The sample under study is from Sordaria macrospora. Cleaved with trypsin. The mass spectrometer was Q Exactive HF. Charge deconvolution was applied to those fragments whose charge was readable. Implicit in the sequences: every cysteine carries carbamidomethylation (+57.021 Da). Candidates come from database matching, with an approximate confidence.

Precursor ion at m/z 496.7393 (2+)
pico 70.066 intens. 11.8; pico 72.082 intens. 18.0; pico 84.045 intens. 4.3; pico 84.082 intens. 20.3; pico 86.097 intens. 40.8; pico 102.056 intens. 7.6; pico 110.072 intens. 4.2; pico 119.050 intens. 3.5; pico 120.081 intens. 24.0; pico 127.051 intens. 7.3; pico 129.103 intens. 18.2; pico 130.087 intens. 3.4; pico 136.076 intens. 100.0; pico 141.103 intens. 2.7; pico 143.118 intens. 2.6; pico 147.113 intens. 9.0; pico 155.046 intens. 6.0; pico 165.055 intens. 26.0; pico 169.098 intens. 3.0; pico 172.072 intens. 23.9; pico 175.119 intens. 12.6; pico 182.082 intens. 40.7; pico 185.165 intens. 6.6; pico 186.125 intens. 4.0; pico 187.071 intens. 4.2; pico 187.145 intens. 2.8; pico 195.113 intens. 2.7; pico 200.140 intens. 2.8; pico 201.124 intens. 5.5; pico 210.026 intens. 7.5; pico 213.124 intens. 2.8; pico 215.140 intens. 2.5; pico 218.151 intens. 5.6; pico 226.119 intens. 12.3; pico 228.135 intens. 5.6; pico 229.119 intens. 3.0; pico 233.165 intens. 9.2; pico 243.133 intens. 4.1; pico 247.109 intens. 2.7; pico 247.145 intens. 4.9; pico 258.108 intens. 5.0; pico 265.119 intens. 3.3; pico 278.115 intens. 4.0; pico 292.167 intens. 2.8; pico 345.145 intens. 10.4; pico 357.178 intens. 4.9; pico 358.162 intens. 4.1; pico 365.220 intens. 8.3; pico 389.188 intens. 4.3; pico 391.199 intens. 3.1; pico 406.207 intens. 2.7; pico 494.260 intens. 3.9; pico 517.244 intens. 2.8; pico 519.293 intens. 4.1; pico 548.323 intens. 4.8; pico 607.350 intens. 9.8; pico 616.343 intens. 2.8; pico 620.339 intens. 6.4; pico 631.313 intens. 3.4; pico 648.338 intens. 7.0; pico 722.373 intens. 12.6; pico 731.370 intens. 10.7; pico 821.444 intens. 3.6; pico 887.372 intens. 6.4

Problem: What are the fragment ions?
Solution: y1 +Y at 182.082; y2 +Y at 345.145; b2 +KY at 292.167; b3 +N at 406.207; b4 +L at 519.293; b5 +E at 648.338; b3-NH3 at 389.188; b5-NH3 at 631.313; a5 at 620.339; int(NLE) at 357.178; int(YNL) at 391.199; imm. E-H2O at 84.045; imm. K-NH3 at 84.082; imm. L/I at 86.097; imm. E at 102.056; imm. Y at 136.076

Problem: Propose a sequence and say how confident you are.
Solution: KYNLEYY
Estimated confidence: 0.95

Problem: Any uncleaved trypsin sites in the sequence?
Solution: The peptide has 1, after K1.